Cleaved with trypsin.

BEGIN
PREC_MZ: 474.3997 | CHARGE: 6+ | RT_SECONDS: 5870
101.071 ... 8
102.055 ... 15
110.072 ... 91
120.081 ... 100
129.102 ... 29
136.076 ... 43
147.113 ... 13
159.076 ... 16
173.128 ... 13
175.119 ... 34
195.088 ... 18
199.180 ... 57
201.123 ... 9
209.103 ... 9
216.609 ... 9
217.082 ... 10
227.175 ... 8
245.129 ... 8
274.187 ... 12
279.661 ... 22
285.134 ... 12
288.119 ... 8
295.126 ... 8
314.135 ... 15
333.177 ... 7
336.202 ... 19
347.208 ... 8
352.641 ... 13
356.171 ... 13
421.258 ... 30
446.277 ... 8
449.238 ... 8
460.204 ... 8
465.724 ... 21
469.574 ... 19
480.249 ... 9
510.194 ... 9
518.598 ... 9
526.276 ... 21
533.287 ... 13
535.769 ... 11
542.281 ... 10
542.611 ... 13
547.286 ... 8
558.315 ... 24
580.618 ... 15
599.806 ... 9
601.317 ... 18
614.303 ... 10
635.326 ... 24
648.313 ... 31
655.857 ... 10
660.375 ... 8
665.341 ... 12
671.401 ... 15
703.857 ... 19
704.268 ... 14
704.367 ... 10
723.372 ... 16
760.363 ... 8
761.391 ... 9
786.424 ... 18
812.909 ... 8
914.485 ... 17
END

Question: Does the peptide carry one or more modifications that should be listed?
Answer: No modifications to list.

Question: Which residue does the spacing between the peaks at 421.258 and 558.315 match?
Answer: Observed difference: 137.057. Matching residue: histidine (H). Residue mass: 137.059.

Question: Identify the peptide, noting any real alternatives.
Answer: LIGHHGAEDATDAFHAFHQDLHFVR
Probability correct: 99%
Lower-ranked matches: n/a

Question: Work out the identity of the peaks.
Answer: 101.071 Imm-Q, 102.055 Imm-E, 110.072 Imm-H, 120.081 Imm-F, 175.119 y1, 195.088 internal GH, 199.180 a2, 209.103 internal HA, 217.082 internal TD, 227.175 b2, 274.187 y2, 279.661 b5++, 285.134 internal FH, 288.119 internal DAT, 336.202 y5++, 356.171 internal AFH, 421.258 b4, 449.238 y7-NH3++, 465.724 b9++, 469.574 y11+++, 518.598 y12+++, 526.276 y8++, 542.281 y13+++, 542.611 y13+++ iso1, 558.315 b5, 580.618 y14+++, 599.806 y9++, 614.303 y15+++, 635.326 y10++, 671.401 y5, 703.857 y11++, 786.424 y6, 812.909 y13++, 914.485 y7

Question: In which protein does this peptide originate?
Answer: Fatty acid desaturase 3 (Fads3, Q9JJE7), residues 65 to 89.